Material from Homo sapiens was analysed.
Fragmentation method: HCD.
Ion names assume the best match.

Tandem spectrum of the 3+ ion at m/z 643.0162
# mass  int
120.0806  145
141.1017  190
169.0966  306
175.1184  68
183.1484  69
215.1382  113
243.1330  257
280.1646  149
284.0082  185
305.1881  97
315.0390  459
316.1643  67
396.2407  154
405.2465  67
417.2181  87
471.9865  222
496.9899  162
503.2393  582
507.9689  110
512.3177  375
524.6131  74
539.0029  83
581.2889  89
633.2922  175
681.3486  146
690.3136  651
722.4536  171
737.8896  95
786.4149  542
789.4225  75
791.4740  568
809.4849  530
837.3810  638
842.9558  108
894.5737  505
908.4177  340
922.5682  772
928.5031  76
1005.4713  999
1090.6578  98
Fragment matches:
m/z 175.12: y1
m/z 417.22: y3
m/z 633.29: y5
m/z 690.31: y6
m/z 837.38: y7
m/z 908.42: y8
m/z 1005.47: y9
m/z 503.24: y9²⁺
m/z 512.32: b4
m/z 305.19: b5²⁺
m/z 722.45: b6
m/z 809.48: b7
m/z 405.25: b7²⁺
m/z 922.57: b8
m/z 1090.66: b10
m/z 791.47: b7-H2O
m/z 396.24: b7-H2O²⁺
m/z 894.57: a8
m/z 141.10: internal PA-CO
m/z 169.10: internal PA
m/z 215.14: internal IE-CO
m/z 243.13: internal IE
m/z 316.16: internal PAF
m/z 120.08: immonium F
ID: RIELPLSLPAFGSEQNR
Probability: 0.99
PTMs: none | Theoretical neutral mass: 1926.0323 Da | Precursor error: -2.9 ppm | Bond coverage: 11 of 16 | Source protein: ATP-dependent RNA helicase homolog DQX1 (DQX1, Q8TE96) | Organism: Homo sapiens